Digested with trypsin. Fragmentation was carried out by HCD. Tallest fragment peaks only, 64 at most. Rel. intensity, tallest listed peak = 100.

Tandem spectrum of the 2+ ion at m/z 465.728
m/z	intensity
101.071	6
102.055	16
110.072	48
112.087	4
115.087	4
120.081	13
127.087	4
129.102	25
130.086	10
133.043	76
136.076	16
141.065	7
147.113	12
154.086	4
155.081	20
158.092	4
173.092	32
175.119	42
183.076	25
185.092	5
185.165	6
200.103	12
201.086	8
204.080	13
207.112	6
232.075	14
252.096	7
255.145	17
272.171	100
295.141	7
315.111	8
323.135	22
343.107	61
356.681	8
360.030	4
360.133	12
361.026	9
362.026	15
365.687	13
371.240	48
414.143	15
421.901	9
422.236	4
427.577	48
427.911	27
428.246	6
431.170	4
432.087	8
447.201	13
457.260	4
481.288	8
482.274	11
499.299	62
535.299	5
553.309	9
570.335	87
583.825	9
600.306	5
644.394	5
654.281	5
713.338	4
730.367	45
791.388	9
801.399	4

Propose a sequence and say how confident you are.
- EAC[+57.0215]AQVPR (confident, 99%)

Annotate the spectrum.
175.119 [y1+]; 272.171 [y2+]; 371.240 [y3+]; 499.299 [y4+]; 570.335 [y5+]; 730.367 [y6+]; 365.687 [y6++]; 801.399 [y7+]; 201.086 [b2+]; 158.092 [y1-NH3+]; 255.145 [y2-NH3+]; 481.288 [y4-H2O+]; 482.274 [y4-NH3+]; 553.309 [y5-NH3+]; 713.338 [y6-NH3+]; 183.076 [b2-H2O+]; 343.107 [b3-H2O+]; 414.143 [b4-H2O+]; 102.055 [a1+]; 173.092 [a2+]; 200.103 [int. AQ]; 204.080 [int. AC[+57.0215]-CO]; 232.075 [int. AC[+57.0215]]; 360.133 [int. C[+57.0215]AQ]; 431.170 [int. AC[+57.0215]AQ]; 101.071 [Q immonium]; 112.087 [R-NH3 immonium]; 133.043 [C(cam) immonium]

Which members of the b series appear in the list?
b2.

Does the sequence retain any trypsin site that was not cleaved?
Missed cleavages: none.

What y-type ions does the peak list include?
y1, y2, y3, y4, y5, y6 and y7.

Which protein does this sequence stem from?
Mitogen-activated protein kinase kinase kinase 6 (MAP3K6, O95382), residues 77 to 84.